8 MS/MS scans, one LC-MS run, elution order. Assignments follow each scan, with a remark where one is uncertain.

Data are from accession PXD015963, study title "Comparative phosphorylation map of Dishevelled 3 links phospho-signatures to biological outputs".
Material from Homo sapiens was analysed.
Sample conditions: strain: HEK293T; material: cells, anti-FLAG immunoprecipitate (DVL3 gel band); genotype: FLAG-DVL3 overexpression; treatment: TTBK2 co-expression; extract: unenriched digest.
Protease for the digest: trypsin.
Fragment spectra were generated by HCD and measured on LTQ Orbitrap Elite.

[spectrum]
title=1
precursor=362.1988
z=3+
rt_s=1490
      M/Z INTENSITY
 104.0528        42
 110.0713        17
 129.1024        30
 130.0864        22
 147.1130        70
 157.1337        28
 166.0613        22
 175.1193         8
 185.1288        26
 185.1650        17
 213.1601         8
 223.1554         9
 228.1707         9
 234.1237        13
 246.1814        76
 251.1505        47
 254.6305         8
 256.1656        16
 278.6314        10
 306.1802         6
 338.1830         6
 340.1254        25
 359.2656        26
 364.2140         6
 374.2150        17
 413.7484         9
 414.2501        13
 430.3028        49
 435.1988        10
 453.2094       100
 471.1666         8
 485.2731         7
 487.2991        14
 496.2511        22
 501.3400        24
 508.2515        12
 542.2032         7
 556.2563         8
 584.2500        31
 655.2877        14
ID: IHSDMAAIVK
How sure: 99%
Cleavages seen: 8 of 9
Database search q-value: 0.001
Species: Homo sapiens
Specificity: one end was not made by the enzyme
Assignments:
104.0528,imm M
110.0713,imm H
129.1024,y1-H2O
130.0864,y1-NH3
147.1130,y1
157.1337,internal AI-CO
185.1288,internal AI
185.1650,internal IV-CO
213.1601,internal IV
223.1554,a2
228.1707,y2-H2O
246.1814,y2
251.1505,b2
256.1656,internal AAI
338.1830,b3
340.1254,internal HSD
359.2656,y3
430.3028,y4
435.1988,b4-H2O
453.2094,b4
471.1666,internal HSDM
501.3400,y5
556.2563,a5
584.2500,b5
655.2877,b6

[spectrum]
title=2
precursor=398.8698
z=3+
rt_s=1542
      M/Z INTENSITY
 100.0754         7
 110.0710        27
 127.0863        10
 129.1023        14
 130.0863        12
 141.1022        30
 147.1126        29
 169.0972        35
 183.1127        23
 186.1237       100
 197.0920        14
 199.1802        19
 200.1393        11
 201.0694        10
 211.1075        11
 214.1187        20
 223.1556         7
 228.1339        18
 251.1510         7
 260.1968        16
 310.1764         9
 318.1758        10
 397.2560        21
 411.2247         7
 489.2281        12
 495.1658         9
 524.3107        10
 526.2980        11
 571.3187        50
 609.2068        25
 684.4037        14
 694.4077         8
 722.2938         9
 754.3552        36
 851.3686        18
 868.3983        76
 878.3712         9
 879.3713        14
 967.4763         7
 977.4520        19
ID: LNVNC[+125.0477]EHIK
How sure: 90%
Species: Homo sapiens
Assignments:
110.0710,imm H
129.1023,y1-H2O
130.0863,y1-NH3
147.1126,y1
200.1393,a2
211.1075,b2-NH3
228.1339,b2
260.1968,y2
310.1764,b3-NH3
397.2560,y3
495.1658,internal C[+125.0477]EH
526.2980,y4
609.2068,internal NC[+125.0477]EH
754.3552,y5
851.3686,y6-NH3
868.3983,y6

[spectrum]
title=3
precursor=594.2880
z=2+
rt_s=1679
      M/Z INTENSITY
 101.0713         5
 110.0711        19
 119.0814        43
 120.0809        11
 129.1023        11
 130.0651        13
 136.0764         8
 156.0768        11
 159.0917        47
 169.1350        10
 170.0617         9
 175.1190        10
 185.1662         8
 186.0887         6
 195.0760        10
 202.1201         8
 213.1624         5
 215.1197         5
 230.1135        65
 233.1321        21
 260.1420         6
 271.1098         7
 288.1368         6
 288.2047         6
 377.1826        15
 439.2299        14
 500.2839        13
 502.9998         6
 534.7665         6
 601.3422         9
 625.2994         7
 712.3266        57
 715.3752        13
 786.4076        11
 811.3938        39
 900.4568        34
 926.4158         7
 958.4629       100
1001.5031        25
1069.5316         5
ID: TQFVSADYTR
How sure: 99%
Cleavages seen: 6 of 9
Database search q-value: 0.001
Specificity: one end was not made by the enzyme
Assignments:
101.0713,imm Q
120.0809,imm F
136.0764,imm Y
175.1190,y1
202.1201,a2
230.1135,b2
377.1826,b3
439.2299,y3
625.2994,y5
712.3266,y6
811.3938,y7
958.4629,y8

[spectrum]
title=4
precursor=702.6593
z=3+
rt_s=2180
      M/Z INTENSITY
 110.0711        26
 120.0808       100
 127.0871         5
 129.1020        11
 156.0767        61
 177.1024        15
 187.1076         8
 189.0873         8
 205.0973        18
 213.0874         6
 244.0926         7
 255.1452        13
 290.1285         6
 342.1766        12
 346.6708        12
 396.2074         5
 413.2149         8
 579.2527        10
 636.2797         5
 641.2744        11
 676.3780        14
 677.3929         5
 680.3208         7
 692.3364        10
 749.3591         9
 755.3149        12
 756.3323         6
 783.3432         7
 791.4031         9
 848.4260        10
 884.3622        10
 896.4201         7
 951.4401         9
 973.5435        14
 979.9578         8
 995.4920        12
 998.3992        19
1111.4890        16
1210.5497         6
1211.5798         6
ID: FGPDTQHLVLNENC[+125.0477]ASVH
How sure: 90%
Species: Homo sapiens
Assignments:
110.0711,imm H
120.0808,imm F
156.0767,y1
177.1024,a2
187.1076,internal SV
205.0973,b2
213.0874,internal PD
244.0926,internal NE
255.1452,y2
342.1766,y3
413.2149,y4
579.2527,internal PDTQH
641.2744,y5
692.3364,internal PDTQHL
755.3149,y6
783.3432,b7
884.3622,y7
896.4201,b8
951.4401,y16(2+)
979.9578,y17(2+)
995.4920,b9
998.3992,y8
1111.4890,y9
1210.5497,y10

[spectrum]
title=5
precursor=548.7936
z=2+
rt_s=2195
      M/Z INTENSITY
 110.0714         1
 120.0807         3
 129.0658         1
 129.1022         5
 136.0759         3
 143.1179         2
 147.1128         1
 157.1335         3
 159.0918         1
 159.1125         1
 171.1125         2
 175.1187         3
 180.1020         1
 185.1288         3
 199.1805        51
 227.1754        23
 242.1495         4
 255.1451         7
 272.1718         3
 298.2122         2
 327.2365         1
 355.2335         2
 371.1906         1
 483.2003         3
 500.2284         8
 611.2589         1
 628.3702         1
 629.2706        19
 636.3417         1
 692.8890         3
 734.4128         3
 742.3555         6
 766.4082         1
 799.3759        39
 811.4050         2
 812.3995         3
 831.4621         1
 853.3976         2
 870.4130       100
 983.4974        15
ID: LLAGIEC[+125.0477]PR
How sure: 90%
Species: Homo sapiens
Assignments:
129.0658,internal AG
143.1179,internal GI-CO
157.1335,internal LA-CO
171.1125,internal GI
175.1187,y1
185.1288,internal LA
199.1805,a2
227.1754,b2
242.1495,internal LAG
255.1451,y2-NH3
272.1718,y2
298.2122,b3
327.2365,a4
355.2335,b4
371.1906,internal AGIE
483.2003,y3-NH3
500.2284,y3
611.2589,y4-H2O
629.2706,y4
742.3555,y5
799.3759,y6
870.4130,y7
983.4974,y8

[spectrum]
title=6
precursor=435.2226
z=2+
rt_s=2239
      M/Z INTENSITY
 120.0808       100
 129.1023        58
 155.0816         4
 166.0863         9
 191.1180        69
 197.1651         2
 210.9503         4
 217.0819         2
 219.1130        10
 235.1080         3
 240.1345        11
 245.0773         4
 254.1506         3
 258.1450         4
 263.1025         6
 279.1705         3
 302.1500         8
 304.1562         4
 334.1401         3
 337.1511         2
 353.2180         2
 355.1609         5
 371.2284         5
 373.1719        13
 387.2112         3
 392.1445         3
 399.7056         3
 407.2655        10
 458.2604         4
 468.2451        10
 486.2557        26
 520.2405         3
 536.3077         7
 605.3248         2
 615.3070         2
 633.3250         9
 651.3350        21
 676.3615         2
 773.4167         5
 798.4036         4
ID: AFDEKLF
How sure: 99%
Cleavages seen: 6 of 6
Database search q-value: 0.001
Species: Bos taurus
Specificity: one end was not made by the enzyme
Assignments:
120.0808,imm F
166.0863,y1
191.1180,a2
217.0819,internal DE-CO
219.1130,b2
235.1080,internal FD-CO
240.1345,internal EK-H2O
245.0773,internal DE
258.1450,internal EK
263.1025,internal FD
279.1705,y2
334.1401,b3
353.2180,internal EKL-H2O
355.1609,internal DEK-H2O
371.2284,internal EKL
373.1719,internal DEK
392.1445,internal FDE
399.7056,y6(2+)
407.2655,y3
486.2557,internal DEKL
520.2405,internal FDEK
536.3077,y4
633.3250,y5-H2O
651.3350,y5
798.4036,y6

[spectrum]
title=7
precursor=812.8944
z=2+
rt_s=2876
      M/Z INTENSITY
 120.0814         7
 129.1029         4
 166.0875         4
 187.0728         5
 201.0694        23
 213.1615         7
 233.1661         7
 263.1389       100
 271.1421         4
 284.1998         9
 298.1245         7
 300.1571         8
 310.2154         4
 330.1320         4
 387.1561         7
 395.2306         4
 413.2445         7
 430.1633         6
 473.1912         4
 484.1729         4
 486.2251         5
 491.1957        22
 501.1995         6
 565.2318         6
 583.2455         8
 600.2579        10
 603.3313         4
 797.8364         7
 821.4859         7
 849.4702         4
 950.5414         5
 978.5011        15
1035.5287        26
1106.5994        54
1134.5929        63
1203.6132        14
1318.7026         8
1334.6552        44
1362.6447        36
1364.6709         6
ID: FLADRFVEGVC[+125.0477]PF
How sure: 90%
Species: Homo sapiens
Assignments:
120.0814,imm F
166.0875,y1
187.0728,internal AD
233.1661,a2
263.1389,y2
300.1571,internal LAD
491.1957,y3
603.3313,b5
849.4702,b7
978.5011,b8
1035.5287,b9
1106.5994,a10
1134.5929,b10
1334.6552,a11
1362.6447,b11

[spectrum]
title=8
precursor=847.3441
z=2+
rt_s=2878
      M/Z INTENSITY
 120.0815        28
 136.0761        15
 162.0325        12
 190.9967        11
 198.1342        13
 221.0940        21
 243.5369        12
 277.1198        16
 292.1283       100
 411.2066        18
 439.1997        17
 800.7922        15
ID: no peptide assigned